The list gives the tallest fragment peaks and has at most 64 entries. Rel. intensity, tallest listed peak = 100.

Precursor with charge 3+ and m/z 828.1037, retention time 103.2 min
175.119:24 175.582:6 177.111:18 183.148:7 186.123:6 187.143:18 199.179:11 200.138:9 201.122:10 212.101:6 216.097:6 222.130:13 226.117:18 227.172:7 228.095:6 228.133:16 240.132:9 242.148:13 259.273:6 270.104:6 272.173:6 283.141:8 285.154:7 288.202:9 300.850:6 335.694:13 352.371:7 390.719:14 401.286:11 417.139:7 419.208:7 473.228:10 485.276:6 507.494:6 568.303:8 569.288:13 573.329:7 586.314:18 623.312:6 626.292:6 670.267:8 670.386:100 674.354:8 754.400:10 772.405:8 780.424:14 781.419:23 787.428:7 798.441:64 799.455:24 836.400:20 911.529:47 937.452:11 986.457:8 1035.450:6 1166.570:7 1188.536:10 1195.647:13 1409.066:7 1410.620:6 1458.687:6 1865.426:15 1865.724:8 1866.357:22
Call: TGSINISVWDDVGNLIQPGDIIR (high)
Modified residues: none | Molecular formula: C109H176N30O36 | Calculated monoisotopic mass: 2481.2864 Da | Intensity explained: 62% | Bonds covered: 12 of 22 | Protein: SOSS complex subunit B1 (NABP2, Q9BQ15) | Organism: Homo sapiens | Order taken from the database: T1-N5, S7-V8, W9-D11, V12-N14, G19-D20
Assigned peaks: y1 (175.119) | internal LI-28 (199.179) | internal IN-28 (200.138) | internal SI (201.122) | internal QP (226.117) | internal LI (227.172) | b3-18 (228.095) | internal IN (228.133) | internal IQ (242.148) | internal PGD (270.104) | internal GNL (285.154) | y2 (288.202) | y6^2 (335.694) | y7-18^2 (390.719) | y3 (401.286) | internal WDD (417.139) | b5 (473.228) | b6-18 (568.303) | b6-17 (569.288) | y5 (573.329) | b6 (586.314) | y6 (670.386) | b8-18 (754.400) | b8 (772.405) | y7-18 (780.424) | y7-17 (781.419) | y7 (798.441) | y8 (911.529) | b11 (1188.536) | b14 (1458.687)

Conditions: Organism: Homo sapiens. Sample conditions: strain: HEK293; material: cell lysate; extract: GFP-Trap affinity pull-down. The protease used was trypsin. Instrument used: Q Exactive HF-X. Fragmentation used: HCD.